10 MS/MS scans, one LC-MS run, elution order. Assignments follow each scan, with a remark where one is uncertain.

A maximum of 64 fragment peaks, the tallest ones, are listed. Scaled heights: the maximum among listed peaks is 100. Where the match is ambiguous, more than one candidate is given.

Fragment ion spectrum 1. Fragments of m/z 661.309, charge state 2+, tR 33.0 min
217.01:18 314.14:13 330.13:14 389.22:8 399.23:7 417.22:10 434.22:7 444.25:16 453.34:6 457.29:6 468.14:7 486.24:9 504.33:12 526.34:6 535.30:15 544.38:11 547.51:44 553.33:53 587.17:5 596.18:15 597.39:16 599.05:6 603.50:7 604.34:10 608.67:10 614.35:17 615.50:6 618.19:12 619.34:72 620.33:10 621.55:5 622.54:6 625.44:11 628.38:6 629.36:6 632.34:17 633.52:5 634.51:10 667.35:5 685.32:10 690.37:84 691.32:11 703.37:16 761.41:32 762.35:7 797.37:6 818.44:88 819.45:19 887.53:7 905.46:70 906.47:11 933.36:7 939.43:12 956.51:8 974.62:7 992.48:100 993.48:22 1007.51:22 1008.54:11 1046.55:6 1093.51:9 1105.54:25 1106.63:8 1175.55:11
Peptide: SEISSGAAN[Deamidated]DIEK 95%
Cleavages seen: 10 of 12 | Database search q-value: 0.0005
Peak labels:
- y5, 619.34
- y6 +A, 690.37
- y7 +A, 761.41
- y8 +G, 818.44
- y9 +S, 905.46
- y9++, 453.34
- y10 +S, 992.48
- y11 +I, 1105.54
- y11++, 553.33
- b2 +SE, 217.01
- b3 +I, 330.13
- b4 +S, 417.22
- b7 +SGA, 632.34
- b8 +A, 703.37
- b10 +N[Deamidated]D, 933.36
- b11 +I, 1046.55
- b12 +E, 1175.55
- y9-H2O, 887.53
- y9-H2O++, 444.25
- y10-H2O, 974.62
- b4-H2O, 399.23
- b5-H2O, 486.24
- b7-H2O, 614.35
- b8-H2O, 685.32
- a7, 604.34
- y3 or a4, 389.22
- y4 or b5, 504.33
- b7-H2O isotope, 615.50
- y5 isotope, 620.33
- b7 isotope, 633.52
- y6 isotope, 691.32
- y7 isotope, 762.35
- y8 isotope, 819.45
- y9 isotope, 906.47
- y10 isotope, 993.48
- y11 isotope, 1106.63

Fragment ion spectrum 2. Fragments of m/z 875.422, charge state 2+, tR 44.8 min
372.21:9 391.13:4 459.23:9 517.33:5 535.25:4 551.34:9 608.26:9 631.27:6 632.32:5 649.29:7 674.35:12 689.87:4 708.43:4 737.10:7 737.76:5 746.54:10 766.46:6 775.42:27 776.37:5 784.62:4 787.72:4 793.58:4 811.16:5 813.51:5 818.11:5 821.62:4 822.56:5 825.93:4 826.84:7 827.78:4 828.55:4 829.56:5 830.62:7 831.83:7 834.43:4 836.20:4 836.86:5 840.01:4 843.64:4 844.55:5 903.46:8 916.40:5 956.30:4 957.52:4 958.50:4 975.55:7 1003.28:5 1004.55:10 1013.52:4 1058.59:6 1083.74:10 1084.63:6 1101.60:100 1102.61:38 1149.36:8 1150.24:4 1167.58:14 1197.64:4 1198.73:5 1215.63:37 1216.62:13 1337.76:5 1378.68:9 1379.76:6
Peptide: EELYNPTQTSQSPQK 99%
Cleavages seen: 7 of 14 | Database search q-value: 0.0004
Peak labels:
- y4, 459.23
- y6 +SQ, 674.35
- y7 +T, 775.42
- y8 +Q, 903.46
- y9 +T, 1004.55
- y10 +P, 1101.60
- y10++, 551.34
- y11 +N, 1215.63
- y11++, 608.26
- b4, 535.25
- b5 +N, 649.29
- b8 +PTQ, 975.55
- y11-H2O, 1197.64
- b4-H2O, 517.33
- b5-H2O, 631.27
- b8-H2O, 957.52
- b8-NH3, 958.50
- b9-H2O, 1058.59
- b3 or y3, 372.21
- y13++ or b6, 746.54
- y12 or b12, 1378.68
- y7 isotope, 776.37
- y10 isotope, 1102.61
- y11 isotope, 1216.62

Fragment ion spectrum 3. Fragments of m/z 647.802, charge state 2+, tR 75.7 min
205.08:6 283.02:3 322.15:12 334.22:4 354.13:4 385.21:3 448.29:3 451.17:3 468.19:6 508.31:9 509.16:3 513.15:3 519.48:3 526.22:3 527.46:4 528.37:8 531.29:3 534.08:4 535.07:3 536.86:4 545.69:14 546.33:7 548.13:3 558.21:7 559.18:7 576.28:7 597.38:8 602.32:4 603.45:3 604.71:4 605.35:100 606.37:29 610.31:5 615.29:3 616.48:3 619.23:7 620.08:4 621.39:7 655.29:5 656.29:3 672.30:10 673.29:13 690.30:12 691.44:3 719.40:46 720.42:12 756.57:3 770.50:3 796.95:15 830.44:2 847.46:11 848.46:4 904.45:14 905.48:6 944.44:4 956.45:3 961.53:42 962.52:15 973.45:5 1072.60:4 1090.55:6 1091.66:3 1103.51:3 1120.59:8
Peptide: GFEGGQNPWFR 99%
Cleavages seen: 9 of 10 | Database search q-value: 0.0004
Peak labels:
- y2 +FR, 322.15
- y3 +W, 508.31
- y4 +P, 605.35
- y5 +N, 719.40
- y6 +Q, 847.46
- y7 +G, 904.45
- y8 +G, 961.53
- y9 +E, 1090.55
- y9++, 545.69
- b2 +GF, 205.08
- b3 +E, 334.22
- b5 +GG, 448.29
- b6 +Q, 576.28
- b7 +N, 690.30
- b9 +PW, 973.45
- b10 +F, 1120.59
- y6-NH3, 830.44
- y8-NH3, 944.44
- y9-H2O, 1072.60
- b6-H2O, 558.21
- b7-H2O, 672.30
- b7-NH3, 673.29
- b9-NH3, 956.45
- b10-NH3, 1103.51
- y3 isotope, 509.16
- y4 isotope, 606.37
- b7 isotope, 691.44
- y5 isotope, 720.42
- y6 isotope, 848.46
- y7 isotope, 905.48
- y8 isotope, 962.52
- y9 isotope, 1091.66

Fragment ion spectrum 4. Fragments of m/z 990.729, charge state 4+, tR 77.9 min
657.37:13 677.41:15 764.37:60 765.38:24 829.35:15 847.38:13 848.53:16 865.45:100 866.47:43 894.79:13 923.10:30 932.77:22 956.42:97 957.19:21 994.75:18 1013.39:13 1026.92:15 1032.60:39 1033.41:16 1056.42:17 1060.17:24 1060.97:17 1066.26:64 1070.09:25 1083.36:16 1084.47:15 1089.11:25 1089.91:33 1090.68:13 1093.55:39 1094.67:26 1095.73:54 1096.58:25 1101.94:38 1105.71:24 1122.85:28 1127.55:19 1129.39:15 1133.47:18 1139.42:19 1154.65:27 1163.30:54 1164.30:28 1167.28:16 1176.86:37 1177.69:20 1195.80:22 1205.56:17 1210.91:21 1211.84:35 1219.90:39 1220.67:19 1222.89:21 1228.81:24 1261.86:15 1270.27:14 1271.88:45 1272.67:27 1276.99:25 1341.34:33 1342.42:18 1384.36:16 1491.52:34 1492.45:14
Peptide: VDLSELPANFNDKDQAESHQISLENADLTSTNSVEK selected as M+1 60% / VDLSELPANFN[Deamidated]DKDQAESHQISLENADLTSTNSVEK 10% / VDLSELPAN[Deamidated]FNDKDQAESHQISLENADLTSTNSVEK 10% / VDLSELPANFNDKDQAESHQISLEN[Deamidated]ADLTSTNSVEK 5%
Peak labels, taking the likeliest candidate:
- y6, 677.41
- y7 +S, 764.37
- y8 +T, 865.45
- y10 +DL, 1093.55
- y31+++, 1139.42
- b6, 657.37
- b19++, 1056.42
- b21++ +QI, 1176.86
- b22++ +S, 1219.90
- b23++ +L, 1276.99
- b24++ +E, 1341.34
- b26+++ +NA, 956.42
- b27++ +D, 1491.52
- b27+++, 994.75
- b28+++ +L, 1032.60
- b29+++ +T, 1066.26
- b33+++, 1195.80
- b34+++ +V, 1228.81
- b35+++ +E, 1271.88
- y8-H2O, 847.38
- y20++ or y30+++, 1101.94
- y7 isotope, 765.38
- y8 isotope, 866.47
- y10 isotope, 1094.67

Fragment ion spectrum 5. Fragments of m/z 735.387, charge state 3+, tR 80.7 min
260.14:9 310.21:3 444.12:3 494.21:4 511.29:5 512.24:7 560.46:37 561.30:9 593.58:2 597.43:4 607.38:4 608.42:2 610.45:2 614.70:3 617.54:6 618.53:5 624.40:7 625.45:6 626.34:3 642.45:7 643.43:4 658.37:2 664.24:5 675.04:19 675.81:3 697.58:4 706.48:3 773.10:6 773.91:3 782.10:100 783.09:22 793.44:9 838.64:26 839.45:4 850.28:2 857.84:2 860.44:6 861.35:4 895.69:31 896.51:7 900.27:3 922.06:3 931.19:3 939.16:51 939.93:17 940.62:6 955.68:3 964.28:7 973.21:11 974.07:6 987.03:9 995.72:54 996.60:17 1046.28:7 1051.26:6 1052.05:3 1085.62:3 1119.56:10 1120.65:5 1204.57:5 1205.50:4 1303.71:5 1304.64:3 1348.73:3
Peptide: LTLSNLVN[Deamidated]NDPNYKIEDLK 85% / anything else 15%
Cleavages seen: 9 of 18
Peak labels:
- y2 +LK, 260.14
- y9, 1119.56
- y9++, 560.46
- y11 +ND, 1348.73
- y11++, 675.04
- y13++ +VN[Deamidated], 782.10
- y14++ +L, 838.64
- y15++ +N, 895.69
- y16++ +S, 939.16
- y17++ +L, 995.72
- y18++ +T, 1046.28
- b6, 642.45
- b10, 1085.62
- b17++, 973.21
- b3-H2O, 310.21
- b5-H2O, 511.29
- b6-H2O, 624.40
- b6 isotope, 643.43
- y9 isotope, 1120.65

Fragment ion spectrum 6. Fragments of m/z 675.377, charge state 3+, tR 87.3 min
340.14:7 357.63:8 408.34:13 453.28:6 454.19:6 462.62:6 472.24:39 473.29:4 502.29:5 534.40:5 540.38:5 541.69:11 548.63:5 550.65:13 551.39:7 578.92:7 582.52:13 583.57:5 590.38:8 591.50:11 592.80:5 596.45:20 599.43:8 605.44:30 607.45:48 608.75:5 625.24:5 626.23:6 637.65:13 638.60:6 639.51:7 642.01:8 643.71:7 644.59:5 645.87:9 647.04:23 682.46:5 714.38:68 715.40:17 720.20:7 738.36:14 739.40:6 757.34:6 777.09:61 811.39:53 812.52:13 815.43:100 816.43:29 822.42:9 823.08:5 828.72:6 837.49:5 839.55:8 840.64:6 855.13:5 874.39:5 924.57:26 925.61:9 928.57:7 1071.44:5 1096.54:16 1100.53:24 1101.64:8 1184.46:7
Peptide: KTEIPLEIN[Deamidated]GITPDLEIK 90%
Cleavages seen: 8 of 17 | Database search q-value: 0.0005
Peak labels:
- y4, 502.29
- y6 +PD, 714.38
- y6++, 357.63
- y7 +T, 815.43
- y7++, 408.34
- y8 +I, 928.57
- y10 +N[Deamidated]G, 1100.53
- y10++, 550.65
- y11++ +I, 607.45
- y14++ +PLE, 777.09
- b4, 472.24
- b6 +PL, 682.46
- b7 +E, 811.39
- b8 +I, 924.57
- b10 +N[Deamidated]G, 1096.54
- b11++ +I, 605.44
- b11-H2O++, 596.45
- b12-H2O++, 647.04
- b4 isotope, 473.29
- y6 isotope, 715.40
- b7 isotope, 812.52
- y7 isotope, 816.43
- b8 isotope, 925.61
- y10 isotope, 1101.64

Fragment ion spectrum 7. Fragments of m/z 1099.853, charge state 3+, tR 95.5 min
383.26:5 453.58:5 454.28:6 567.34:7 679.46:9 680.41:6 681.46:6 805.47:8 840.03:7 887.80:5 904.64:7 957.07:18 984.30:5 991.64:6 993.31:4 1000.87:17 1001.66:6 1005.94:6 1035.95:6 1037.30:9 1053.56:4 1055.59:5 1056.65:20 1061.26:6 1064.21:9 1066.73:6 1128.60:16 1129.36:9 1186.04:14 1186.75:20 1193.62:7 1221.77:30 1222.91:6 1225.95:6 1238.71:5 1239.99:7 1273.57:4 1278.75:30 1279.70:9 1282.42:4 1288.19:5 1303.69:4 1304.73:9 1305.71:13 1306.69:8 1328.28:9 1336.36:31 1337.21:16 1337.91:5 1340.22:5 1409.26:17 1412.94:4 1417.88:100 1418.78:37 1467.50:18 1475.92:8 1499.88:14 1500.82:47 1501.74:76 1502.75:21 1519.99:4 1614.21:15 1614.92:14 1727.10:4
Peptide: YSLVYDNADANASSFRESLDSSVAQMQSLK selected as M+1 95%
Cleavages seen: 15 of 29 | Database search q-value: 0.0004
Peak labels:
- y7, 805.47
- y11, 1193.62
- y15++, 840.03
- y17++ +SF, 957.07
- y18++ +S, 1000.87
- y19++ +A, 1035.95
- y21++ +AN, 1128.60
- y22++ +D, 1186.04
- y23++ +A, 1221.77
- y24++ +N, 1278.75
- y25++ +D, 1336.36
- y26++ +Y, 1417.88
- y27++ +V, 1467.50
- b24++, 1282.42
- b27++ +QMQ, 1475.92

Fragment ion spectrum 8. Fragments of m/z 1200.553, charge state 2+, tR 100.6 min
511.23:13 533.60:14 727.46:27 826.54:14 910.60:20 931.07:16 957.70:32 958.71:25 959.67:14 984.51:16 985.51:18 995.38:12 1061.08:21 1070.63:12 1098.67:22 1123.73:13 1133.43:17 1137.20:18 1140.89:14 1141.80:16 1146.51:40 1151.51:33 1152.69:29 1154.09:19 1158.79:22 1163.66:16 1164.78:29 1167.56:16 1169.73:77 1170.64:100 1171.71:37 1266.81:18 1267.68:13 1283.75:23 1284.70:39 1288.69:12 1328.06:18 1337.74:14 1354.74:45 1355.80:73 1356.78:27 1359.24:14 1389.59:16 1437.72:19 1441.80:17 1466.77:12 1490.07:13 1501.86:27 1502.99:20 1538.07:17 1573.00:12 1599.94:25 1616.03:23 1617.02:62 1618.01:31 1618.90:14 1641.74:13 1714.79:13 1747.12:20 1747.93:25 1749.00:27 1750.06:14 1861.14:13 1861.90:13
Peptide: YDFIIMNFAN[Deamidated]PDMVGHTGDLK selected as M+1 45% / YDFIIMN[Deamidated]FANPDMVGHTGDLK selected as M+1 40% / anything else 15%
Peak labels, taking the likeliest candidate:
- y7, 727.46
- y8 +V, 826.54
- y9 +M, 957.70
- y11 +PD, 1169.73
- y12 +N[Deamidated], 1284.70
- y13 +A, 1355.80
- y15 +NF, 1617.02
- y16 +M, 1747.93
- y17 +I, 1861.14
- y17++, 931.07
- y19++ +FI, 1061.08
- b19++, 1070.63
- y13-H2O, 1337.74
- b9-NH3, 1098.67
- y13 isotope, 1356.78
- y15 isotope, 1618.01
- y16 isotope, 1749.00

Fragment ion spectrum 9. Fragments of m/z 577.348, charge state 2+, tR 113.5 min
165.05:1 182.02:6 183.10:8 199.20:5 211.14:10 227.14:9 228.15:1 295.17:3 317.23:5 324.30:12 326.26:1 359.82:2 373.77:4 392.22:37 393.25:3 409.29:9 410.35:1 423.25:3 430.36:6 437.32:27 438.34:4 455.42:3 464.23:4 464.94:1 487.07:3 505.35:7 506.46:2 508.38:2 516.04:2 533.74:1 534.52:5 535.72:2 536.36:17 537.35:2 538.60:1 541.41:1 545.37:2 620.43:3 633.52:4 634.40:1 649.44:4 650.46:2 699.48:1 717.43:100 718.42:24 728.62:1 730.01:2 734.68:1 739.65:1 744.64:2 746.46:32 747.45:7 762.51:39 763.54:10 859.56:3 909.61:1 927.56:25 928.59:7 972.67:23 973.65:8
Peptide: LIPIPDLPLY 99%
Cleavages seen: 8 of 9 | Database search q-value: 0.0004
Peak labels:
- y1 +Y, 182.02
- y2 +L, 295.17
- y3 +P, 392.22
- y4 +L, 505.35
- y5 +D, 620.43
- y6 +P, 717.43
- y8 +PI, 927.56
- b2 +LI, 227.14
- b3 +P, 324.30
- b4 +I, 437.32
- b5 +P, 534.52
- b6 +D, 649.44
- b7 +L, 762.51
- b8 +P, 859.56
- b9 +L, 972.67
- b7-H2O, 744.64
- a2, 199.20
- a4, 409.29
- y3 isotope, 393.25
- b4 isotope, 438.34
- y4 isotope, 506.46
- b6 isotope, 650.46
- y6 isotope, 718.42
- b7 isotope, 763.54
- y8 isotope, 928.59
- b9 isotope, 973.65

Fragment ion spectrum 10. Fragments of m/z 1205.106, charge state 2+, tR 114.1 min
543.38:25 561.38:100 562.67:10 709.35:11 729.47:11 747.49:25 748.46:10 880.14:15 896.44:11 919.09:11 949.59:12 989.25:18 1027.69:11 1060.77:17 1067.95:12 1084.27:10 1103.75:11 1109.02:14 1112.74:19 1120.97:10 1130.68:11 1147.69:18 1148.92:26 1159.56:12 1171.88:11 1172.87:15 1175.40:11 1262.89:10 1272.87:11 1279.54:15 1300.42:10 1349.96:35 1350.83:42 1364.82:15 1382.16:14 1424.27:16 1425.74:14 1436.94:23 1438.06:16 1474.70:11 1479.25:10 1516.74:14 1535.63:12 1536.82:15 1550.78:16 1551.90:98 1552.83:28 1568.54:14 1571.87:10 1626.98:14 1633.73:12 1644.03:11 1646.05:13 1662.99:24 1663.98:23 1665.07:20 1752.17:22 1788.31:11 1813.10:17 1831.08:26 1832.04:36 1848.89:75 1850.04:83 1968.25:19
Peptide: LQSISESLN[Deamidated]SSSDSLLWPLFGK 80% / anything else 20%
Peak labels:
- y5, 561.38
- y6 +W, 747.49
- y11, 1262.89
- y12 +S, 1349.96
- y14 +N[Deamidated]S, 1551.90
- y16 +SL, 1752.17
- y18 +SE, 1968.25
- y21++ +QSI, 1148.92
- b11, 1147.69
- b16, 1662.99
- b17 +W, 1848.89
- y5-H2O, 543.38
- y6-H2O, 729.47
- b11-NH3, 1130.68
- b16-NH3, 1646.05
- b17-H2O, 1831.08
- b17-NH3, 1832.04
- y9 or b10, 1060.77
- y13 or b14, 1436.94
- y6 isotope, 748.46
- y14 isotope, 1552.83
- b16 isotope, 1663.98
- b17 isotope, 1850.04

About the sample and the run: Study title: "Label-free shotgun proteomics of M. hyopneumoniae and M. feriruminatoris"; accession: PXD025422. The study's record names Mesomycoplasma hyopneumoniae 232 and Mycoplasma feriruminatoris. Recorded for this sample: strain: 232; material: cells; medium: Hayflick medium without glucose with 0.5% sodium pyruvate; time: 48 h growth. Protease for the digest: trypsin. Instrument = LTQ Orbitrap Velos; fragmentation = CID. The fragment scans are low resolution (about ±0.5 m/z).